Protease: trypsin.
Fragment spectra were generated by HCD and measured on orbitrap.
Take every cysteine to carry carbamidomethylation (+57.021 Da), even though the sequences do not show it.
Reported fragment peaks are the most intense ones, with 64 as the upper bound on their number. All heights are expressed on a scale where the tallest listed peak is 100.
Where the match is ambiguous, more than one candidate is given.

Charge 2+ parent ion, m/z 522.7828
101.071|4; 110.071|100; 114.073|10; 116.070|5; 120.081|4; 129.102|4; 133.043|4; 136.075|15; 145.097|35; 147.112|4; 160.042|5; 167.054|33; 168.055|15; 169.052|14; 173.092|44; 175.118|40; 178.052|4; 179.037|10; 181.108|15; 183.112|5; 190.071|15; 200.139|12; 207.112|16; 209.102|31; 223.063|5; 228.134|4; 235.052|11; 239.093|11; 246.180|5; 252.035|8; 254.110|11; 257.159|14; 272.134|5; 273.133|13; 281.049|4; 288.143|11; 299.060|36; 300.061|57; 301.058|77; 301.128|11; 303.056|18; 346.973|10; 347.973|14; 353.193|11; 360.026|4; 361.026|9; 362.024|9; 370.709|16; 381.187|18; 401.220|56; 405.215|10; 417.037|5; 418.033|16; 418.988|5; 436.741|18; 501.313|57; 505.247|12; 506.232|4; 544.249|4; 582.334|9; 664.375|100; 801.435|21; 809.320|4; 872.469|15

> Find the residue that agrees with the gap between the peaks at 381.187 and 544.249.
Spacing 163.062 -> tyrosine (Y), residue mass 163.063.

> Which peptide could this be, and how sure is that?
TAAHYGAVVR [99%]

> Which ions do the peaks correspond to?
y1 (175.118), y5 (501.313), y6 (664.375), y7 (801.435), y7^2 (401.220), y8 (872.469), y8^2 (436.741), b2 (173.092), b4 (381.187), b5 (544.249), y2-17 (257.159), a2 (145.097), a4 (353.193), int(AH-28) (181.108), int(AH) (209.102), int(GAV) (228.134), int(HY-28) (273.133), int(HY) (301.128), imm(H) (110.071), imm(Y) (136.075)